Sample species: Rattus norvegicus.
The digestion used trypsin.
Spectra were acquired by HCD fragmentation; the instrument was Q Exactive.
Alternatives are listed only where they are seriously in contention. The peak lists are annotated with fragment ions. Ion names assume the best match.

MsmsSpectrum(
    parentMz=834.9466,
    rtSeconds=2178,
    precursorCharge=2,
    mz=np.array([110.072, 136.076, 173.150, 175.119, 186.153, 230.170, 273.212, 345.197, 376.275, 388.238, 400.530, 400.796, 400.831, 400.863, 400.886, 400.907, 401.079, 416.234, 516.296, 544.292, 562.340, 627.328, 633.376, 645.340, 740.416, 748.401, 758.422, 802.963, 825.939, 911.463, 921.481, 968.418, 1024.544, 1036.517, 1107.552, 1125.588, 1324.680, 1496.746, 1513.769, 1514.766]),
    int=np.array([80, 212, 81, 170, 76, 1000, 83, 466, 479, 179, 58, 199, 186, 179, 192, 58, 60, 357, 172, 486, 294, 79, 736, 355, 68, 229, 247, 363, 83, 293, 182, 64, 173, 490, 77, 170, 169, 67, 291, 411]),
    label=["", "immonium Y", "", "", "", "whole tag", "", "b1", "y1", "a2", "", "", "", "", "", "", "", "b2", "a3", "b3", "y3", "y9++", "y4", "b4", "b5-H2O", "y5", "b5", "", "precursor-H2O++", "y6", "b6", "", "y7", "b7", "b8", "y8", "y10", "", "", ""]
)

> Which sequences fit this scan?
[TMT6plex]-DAQTLYDAGEK[TMT6plex]
Assignment confidence: firm

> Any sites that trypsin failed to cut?
Count: 0.

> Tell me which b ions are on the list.
b1, b2, b3, b4, b5, b6, b7 and b8.

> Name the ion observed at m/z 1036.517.
The annotation at m/z 1036.517 is b7, which stands for the first 7 residues (DAQTLYD), charge 1+.

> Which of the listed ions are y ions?
y1, y3, y4, y5, y6, y7, y8, y9 and y10.